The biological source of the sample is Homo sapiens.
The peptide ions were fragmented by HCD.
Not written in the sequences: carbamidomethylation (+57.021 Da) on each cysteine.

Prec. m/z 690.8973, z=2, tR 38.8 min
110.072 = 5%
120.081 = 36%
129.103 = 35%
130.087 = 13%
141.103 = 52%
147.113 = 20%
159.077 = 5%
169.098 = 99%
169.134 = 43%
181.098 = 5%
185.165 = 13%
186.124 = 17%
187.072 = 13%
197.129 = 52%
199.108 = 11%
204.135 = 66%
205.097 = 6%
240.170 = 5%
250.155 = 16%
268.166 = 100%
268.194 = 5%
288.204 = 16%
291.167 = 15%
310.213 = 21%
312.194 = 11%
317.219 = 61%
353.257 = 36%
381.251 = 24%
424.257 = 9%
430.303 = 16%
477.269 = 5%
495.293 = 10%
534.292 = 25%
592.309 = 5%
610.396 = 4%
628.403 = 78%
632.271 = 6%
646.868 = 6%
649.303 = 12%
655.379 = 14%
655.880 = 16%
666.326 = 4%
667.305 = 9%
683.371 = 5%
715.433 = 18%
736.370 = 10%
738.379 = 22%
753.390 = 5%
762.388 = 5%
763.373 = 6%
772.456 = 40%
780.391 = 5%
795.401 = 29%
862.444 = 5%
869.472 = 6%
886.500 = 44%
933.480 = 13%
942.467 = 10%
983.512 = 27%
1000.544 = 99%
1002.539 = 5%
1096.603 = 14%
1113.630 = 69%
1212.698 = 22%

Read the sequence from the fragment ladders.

For the precursor at m/z 690.8973 in charge state 2+, the neutral mass is 1379.780 Da.

The y series is read from the C-terminus and starts from water plus a proton (19.018):
y1 147.113: +128.095 = K
y2 204.135: +57.022 = G
y3 317.219: +113.084 = L/I
y4 430.303: +113.084 = L/I
y6 628.403: +198.100 = a gap (could be P + T, in either order)
y7 715.433: +87.030 = S
y8 772.456: +57.023 = G
y9 886.500: +114.044 = N
y10 1000.544: +114.044 = N
y11 1113.630: +113.086 = L/I
y12 1212.698: +99.068 = V
Gap between the last y ion and the whole peptide (MH+): 168.09 = a gap (could be A + P, in either order)

b series, read from the N-terminus, starting from a proton (1.007):
b2 169.098: +168.091 = a gap (could be A + P, in either order)
b3 268.166: +99.068 = V
b4 381.251: +113.085 = L/I
b5 495.293: +114.042 = N
b 753.390: +258.097 = maybe E + E

Partial sequence: [168.091]VLNNGS[198.100]LLGK. L is written for L/I.

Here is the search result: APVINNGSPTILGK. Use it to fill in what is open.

AP weighs 168.090, for the gap of 168.091.
PT weighs 198.100, for the gap of 198.100.
The whole peptide comes to 1379.777 Da, against 1379.780 measured.

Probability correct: 0.99
Identified fragments: 147.113: y1; 204.135: y2; 317.219: y3; 430.303: y4; 628.403: y6; 715.433: y7; 772.456: y8; 886.500: y9; 1000.544: y10; 1113.630: y11; 1212.698: y12; 655.379: y13++; 169.098: b2; 268.166: b3; 381.251: b4; 495.293: b5; 753.390: b8; 129.103: y1-H2O; 130.087: y1-NH3; 186.124: y2-H2O; 610.396: y6-H2O; 869.472: y9-NH3; 983.512: y10-NH3; 1096.603: y11-NH3; 646.868: y13-NH3++; 250.155: b3-H2O; 592.309: b6-NH3; 736.370: b8-NH3; 933.480: b10-H2O; 141.103: a2; 240.170: a3; 353.257: a4; 169.134: internal-PV-CO; 181.098: internal-PT-H2O; 197.129: internal-PV; 199.108: internal-PT; 310.213: internal-PVI; 312.194: internal-PTI; 424.257: internal-PVIN; 655.880: y13++ isotope